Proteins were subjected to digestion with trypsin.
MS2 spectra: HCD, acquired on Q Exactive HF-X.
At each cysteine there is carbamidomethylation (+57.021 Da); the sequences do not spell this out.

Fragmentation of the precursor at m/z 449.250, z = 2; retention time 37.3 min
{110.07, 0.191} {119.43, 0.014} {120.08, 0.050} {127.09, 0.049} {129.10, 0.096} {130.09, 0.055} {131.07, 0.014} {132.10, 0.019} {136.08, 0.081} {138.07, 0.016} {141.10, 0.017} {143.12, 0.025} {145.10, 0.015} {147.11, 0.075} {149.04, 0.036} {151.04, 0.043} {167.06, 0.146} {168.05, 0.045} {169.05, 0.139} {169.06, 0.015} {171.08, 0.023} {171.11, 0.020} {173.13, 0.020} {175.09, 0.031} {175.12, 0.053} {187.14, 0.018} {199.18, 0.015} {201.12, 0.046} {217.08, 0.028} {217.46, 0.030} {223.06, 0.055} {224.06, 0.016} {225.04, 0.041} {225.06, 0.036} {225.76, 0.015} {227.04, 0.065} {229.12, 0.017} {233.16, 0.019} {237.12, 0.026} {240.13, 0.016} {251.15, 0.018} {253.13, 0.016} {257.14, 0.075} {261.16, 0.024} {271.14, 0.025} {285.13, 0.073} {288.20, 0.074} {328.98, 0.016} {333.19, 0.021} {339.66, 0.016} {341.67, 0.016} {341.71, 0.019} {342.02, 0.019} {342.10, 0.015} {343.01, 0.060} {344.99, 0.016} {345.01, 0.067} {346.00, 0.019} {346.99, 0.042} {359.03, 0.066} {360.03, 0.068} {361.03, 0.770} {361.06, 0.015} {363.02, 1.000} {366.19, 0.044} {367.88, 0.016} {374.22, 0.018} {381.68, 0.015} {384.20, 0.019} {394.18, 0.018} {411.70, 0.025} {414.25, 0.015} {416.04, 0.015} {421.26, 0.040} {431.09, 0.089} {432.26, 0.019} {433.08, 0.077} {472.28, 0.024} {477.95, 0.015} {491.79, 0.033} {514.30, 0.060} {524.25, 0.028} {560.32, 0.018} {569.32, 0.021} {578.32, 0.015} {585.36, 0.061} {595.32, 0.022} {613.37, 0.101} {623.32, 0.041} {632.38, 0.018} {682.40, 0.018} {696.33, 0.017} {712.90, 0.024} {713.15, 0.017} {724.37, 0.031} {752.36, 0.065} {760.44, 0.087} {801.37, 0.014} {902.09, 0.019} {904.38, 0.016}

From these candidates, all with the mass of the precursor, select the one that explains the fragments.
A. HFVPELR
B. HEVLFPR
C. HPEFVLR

The answer is A.

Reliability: high, 98%
Ion assignments: 110.07 imm H, 613.37 y5, 760.44 y6, 257.14 a2, 288.20 y2, 285.13 b2, 514.30 y4, 175.12 y1, 120.08 imm F, 366.19 b3-18, 384.20 b3